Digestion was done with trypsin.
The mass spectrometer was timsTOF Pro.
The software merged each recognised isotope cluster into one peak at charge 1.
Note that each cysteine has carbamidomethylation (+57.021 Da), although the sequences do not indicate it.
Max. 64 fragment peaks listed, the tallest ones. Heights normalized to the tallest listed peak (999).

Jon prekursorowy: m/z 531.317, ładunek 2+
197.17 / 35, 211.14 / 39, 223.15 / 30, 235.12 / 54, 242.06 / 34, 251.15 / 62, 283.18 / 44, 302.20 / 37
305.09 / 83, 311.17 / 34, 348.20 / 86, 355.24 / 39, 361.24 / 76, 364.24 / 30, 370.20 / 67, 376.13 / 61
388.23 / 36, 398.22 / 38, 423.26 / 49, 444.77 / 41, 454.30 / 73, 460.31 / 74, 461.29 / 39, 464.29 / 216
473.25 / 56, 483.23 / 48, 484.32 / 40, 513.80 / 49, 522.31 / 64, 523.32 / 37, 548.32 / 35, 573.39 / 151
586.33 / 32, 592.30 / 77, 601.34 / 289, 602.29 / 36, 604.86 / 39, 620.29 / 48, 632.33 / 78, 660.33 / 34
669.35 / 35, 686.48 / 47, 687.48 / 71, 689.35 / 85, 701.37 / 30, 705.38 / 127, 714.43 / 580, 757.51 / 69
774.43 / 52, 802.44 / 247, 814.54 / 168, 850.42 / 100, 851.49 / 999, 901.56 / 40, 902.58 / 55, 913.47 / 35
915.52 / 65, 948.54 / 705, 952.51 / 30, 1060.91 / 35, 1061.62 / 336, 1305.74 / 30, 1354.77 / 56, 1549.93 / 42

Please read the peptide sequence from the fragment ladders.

Neutral precursor mass: 1060.619 Da, from m/z 531.317 at charge 2+.

From a start of water plus a proton (19.018), the y ions read from the C-terminal end:
y ion 464.29: +445.27 = an unresolved gap
y ion 601.34: +137.05 = H
y ion 714.43: +113.09 = L/I
y ion 851.49: +137.06 = H
y ion 948.54: +97.05 = P
From the last y ion to the whole peptide (MH+): 113.09 = L/I

b series, reading in from the N-terminus, initial value a proton (1.007):
b2 211.14: +210.13 = a mass that would fit L/I + P
b3 348.20: +137.06 = H
b4 461.29: +113.09 = L/I
b ion 802.44: +341.15 = an unresolved gap
b ion 915.52: +113.08 = L/I
The gap from the last b ion to the whole peptide (MH+, less water) is 128.10, which corresponds to K

b 802.44 plus y 464.29 differs from the neutral mass plus two protons by 204.10 = a mass that would fit F + G

So far the sequence reads LPHLH[204.10 Da]LK, with masses in place of the unread parts. L stands for leucine or isoleucine, which have the same mass.

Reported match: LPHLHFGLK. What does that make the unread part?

204.10: FG, 204.090 by calculation
The peptide's calculated mass is 1060.618 Da.

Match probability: 0.99
Identified fragments:
464.29  y(4)
601.34  y(5)
714.43  y(6)
851.49  y(7)
948.54  y(8)
211.14  b(2)
348.20  b(3)
461.29  b(4)
802.44  b(7)
915.52  b(8)
522.31  p-H2O++
223.15  int HL-CO
235.12  int PH
251.15  int HL
398.22  int LHF
632.33  int PHLHF
689.35  int PHLHFG